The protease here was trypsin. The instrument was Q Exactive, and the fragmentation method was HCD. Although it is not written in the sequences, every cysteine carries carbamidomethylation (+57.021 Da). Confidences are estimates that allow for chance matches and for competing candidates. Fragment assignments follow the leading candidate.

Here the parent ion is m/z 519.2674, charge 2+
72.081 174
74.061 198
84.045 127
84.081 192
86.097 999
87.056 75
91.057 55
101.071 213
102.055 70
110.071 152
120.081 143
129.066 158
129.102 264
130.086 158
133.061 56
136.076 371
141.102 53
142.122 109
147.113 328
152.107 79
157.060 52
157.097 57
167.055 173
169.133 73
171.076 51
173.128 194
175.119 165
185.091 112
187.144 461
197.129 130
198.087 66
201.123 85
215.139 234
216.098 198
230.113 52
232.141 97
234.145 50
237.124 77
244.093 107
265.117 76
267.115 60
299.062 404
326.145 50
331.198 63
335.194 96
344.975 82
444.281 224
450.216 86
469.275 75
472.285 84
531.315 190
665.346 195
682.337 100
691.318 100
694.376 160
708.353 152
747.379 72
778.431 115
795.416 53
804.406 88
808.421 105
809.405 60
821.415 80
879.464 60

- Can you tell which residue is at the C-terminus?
  K, lysine.

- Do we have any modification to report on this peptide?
  Yes. Modification entry: oxidation on M4.

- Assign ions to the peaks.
  147.11	y1
234.15	y2
694.38	y6
216.10	b2
691.32	b6
804.41	b7
129.10	y1-H2O
130.09	y1-NH3
198.09	b2-H2O
326.15	b3-H2O
74.06	a1
84.05	Q-NH3 immonium
84.08	K-NH3 immonium
86.10	L/I immonium
87.06	N immonium
101.07	Q immonium

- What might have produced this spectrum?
  TNQM[Oxidation]LSLSK - 0.99